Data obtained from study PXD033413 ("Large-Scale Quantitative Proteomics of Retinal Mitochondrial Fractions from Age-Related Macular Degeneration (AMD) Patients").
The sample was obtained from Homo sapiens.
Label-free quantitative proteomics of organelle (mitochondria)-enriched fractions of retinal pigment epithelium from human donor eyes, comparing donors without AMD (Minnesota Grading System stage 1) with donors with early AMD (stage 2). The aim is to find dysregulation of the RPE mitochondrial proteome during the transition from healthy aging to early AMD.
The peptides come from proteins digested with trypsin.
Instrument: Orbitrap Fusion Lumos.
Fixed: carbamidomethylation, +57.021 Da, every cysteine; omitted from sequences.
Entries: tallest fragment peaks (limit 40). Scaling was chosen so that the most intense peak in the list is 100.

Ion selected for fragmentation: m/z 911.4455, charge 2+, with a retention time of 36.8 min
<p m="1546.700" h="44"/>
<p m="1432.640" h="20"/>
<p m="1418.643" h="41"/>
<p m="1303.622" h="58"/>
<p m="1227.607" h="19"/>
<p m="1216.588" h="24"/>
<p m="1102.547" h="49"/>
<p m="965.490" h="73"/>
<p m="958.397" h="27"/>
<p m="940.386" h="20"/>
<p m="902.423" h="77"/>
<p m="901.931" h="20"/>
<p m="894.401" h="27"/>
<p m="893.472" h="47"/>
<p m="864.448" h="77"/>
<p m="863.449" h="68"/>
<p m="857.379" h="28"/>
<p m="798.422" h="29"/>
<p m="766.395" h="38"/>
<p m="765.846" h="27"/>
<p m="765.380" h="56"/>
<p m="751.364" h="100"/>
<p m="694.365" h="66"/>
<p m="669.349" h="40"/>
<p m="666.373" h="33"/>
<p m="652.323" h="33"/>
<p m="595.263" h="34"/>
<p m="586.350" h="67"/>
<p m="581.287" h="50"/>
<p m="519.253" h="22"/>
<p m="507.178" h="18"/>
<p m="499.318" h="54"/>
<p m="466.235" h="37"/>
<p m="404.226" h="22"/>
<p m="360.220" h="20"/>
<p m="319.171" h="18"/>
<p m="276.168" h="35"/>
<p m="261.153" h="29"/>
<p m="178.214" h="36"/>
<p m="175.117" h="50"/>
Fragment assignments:
m/z 175.117: y1
m/z 276.168: b2
m/z 319.171: y3
m/z 404.226: b3
m/z 466.235: y4
m/z 519.253: b4
m/z 652.323: y12^2
m/z 751.364: y7
m/z 857.379: b7
m/z 864.448: y8
m/z 902.423: precursor-18^2
m/z 965.490: y9
m/z 1102.547: y10
m/z 1216.588: y11
m/z 1227.607: b11
m/z 1303.622: y12
m/z 1418.643: y13
m/z 1546.700: y14
Candidate: FKQDSNHTIGVEFGSR
Probability: 99%
Modifications: none
Molecular formula: C79H120N24O26
Matched intensity: 49%
Protein match: Ras-related protein Rab-4B (RAB4B, P61018)
Residues: 33-48
Measured neutral mass: 1820.876 Da